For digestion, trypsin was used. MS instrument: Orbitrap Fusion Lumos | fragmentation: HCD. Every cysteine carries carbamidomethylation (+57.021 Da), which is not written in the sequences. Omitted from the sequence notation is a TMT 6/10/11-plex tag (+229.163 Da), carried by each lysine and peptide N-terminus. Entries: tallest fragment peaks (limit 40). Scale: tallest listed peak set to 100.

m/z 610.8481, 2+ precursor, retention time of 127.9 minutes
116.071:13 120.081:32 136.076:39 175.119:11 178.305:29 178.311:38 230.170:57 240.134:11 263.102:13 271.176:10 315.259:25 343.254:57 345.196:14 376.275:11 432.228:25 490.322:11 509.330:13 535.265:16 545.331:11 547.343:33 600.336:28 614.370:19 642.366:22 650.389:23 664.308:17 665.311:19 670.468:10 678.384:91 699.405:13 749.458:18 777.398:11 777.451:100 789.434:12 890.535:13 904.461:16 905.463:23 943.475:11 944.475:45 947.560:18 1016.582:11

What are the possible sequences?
{"LFGMVLGSAP": 0.99}

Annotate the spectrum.
y1 at 116.071, b1 at 343.254, b2 at 490.322, b3 at 547.343, b4 at 678.384, b5 at 777.451, b6 at 890.535, b7 at 947.560, b8-H2O at 1016.582, a1 at 315.259, a4 at 650.389, a5 at 749.458, immonium F at 120.081, tag ion at 230.170

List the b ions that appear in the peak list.
b1, b2, b3, b4, b5, b6 and b7.